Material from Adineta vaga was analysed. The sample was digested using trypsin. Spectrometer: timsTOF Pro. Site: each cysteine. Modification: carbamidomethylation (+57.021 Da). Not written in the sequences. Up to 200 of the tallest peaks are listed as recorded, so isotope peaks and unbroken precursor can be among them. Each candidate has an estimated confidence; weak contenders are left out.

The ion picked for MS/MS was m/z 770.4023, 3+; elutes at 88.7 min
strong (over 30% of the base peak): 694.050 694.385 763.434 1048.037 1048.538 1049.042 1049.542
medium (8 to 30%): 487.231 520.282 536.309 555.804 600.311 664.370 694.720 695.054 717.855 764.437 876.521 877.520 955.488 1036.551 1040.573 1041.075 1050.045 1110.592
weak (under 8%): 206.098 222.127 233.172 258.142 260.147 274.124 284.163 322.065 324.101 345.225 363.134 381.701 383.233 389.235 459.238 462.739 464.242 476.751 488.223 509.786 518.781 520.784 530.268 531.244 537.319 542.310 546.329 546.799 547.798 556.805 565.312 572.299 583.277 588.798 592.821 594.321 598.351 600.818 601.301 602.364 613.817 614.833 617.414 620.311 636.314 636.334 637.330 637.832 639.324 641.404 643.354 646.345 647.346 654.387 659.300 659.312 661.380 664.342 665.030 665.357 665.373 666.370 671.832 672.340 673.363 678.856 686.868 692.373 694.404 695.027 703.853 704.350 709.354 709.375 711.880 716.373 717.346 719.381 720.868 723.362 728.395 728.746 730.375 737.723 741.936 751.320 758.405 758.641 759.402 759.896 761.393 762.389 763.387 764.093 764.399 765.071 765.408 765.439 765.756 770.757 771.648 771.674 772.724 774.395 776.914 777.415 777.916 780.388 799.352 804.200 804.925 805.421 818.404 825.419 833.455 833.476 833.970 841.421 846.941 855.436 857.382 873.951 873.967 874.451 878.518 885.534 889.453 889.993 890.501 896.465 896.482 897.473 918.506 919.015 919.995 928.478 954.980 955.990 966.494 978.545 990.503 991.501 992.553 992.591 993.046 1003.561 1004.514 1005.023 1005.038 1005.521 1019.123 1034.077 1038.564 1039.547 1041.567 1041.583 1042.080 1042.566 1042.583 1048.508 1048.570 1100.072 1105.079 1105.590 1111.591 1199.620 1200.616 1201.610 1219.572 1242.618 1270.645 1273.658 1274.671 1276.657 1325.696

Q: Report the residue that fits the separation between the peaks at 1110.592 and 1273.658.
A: That is a gap of 163.066, so it matches tyrosine (Y) (residue mass 163.063).

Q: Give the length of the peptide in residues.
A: 19 residues.

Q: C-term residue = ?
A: Lysine (K)

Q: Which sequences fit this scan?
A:
#1 TLSVYHPQLAYCIVQFLEK, probability 99%

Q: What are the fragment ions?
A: y2-H2O+ at 258.14, y4-NH3++ at 260.15, internal-CI at 274.12, b3-H2O+ at 284.16, internal-YC at 324.10, b4-H2O+ at 383.23, y3+ at 389.24, internal-SVYH at 487.23, y8++ at 518.78, b9++ at 520.28, b9++ isotope at 520.78, y4+ at 536.31, b10-H2O++ at 546.80, b10++ at 555.80, y9++ at 600.31, y9++ isotope at 600.82, b11++ at 637.33, b11++ isotope at 637.83, y5-H2O+ at 646.35, y5-H2O+ isotope at 647.35, y5+ at 664.37, y5+ isotope at 665.37, y5+ 2nd isotope at 666.37, y11++ at 692.37, b12++ at 717.35, y6+ at 763.43, precursor-H2O+++ at 764.40, y6+ isotope at 764.44, y6+ 2nd isotope at 765.44, y13++ at 804.93, y13++ isotope at 805.42, y7+ at 876.52, y7+ isotope at 877.52, y7+ 2nd isotope at 878.52, y15++ at 954.98, y15++ isotope at 955.49, y15++ 2nd isotope at 955.99, y16++ at 1004.51, y16++ isotope at 1005.02, y16++ 2nd isotope at 1005.52, y8+ at 1036.55, b9+ at 1039.55, y17++ at 1048.04, y17++ isotope at 1048.54, y17++ 2nd isotope at 1049.04, y17++ 3rd isotope at 1049.54, b10+ at 1110.59, b10+ isotope at 1111.59, y9+ at 1199.62, y9+ isotope at 1200.62, y9+ 2nd isotope at 1201.61, y10+ at 1270.65, b11+ at 1273.66, b11+ isotope at 1274.67